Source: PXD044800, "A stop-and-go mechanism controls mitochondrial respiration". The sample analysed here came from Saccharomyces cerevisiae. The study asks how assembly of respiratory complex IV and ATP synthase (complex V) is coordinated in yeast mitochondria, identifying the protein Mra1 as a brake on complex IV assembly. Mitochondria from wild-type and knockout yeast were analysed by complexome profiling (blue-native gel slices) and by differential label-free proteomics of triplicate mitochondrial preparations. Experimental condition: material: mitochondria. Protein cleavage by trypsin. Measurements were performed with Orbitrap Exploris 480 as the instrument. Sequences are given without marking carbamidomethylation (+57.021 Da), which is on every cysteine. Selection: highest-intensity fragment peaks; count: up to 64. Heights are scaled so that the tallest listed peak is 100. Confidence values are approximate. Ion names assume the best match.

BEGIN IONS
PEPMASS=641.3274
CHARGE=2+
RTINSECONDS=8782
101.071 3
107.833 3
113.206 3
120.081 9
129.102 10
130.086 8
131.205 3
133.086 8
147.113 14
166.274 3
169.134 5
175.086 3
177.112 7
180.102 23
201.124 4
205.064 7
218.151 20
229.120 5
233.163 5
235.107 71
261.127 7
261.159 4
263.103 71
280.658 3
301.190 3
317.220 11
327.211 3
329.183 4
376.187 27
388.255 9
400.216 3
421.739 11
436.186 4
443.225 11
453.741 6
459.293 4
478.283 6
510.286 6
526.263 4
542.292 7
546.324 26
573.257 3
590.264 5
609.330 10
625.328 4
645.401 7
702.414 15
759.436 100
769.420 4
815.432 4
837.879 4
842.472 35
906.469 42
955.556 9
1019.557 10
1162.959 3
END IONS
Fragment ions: 147.113: y1 +K, 218.151: y2 +A, 317.220: y3 +V, 388.255: y4 +A, 459.293: y5 +A, 546.324: y6 +S, 645.401: y7 +V, 702.414: y8 +G, 759.436: y9 +G, 906.469: y10 +M(ox), 453.741: y10 2+, 1019.557: y11 +L, 510.286: y11 2+, 263.103: b2 +DF, 376.187: b3 +L, 129.102: y1-H2O, 130.086: y1-NH3, 201.124: y2-NH3, 842.472: y10-CH4SO, 421.739: y10-CH4SO 2+, 955.556: y11-CH4SO, 478.283: y11-CH4SO 2+, 235.107: a2, 609.330: p-CH4SO 2+, 205.064: int. M(ox)G, 233.163: int. FL-CO, 261.127: int. LM(ox), 261.159: int. FL, 329.183: int. VSAA, 120.081: imm. F
Matches: {"DFLM(ox)GGVSAAVAK": 0.99}
Modified residues: oxidation on M4
Chemical formula: C56H92N14O18S
Theoretical neutral mass: 1280.6435 Da
Explained intensity: 81%
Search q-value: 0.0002
Organism: Saccharomyces cerevisiae
Precursor neutral mass: 1280.640 Da
Cleavage: one end was not made by the enzyme
Stretches of unproven order: D1-F2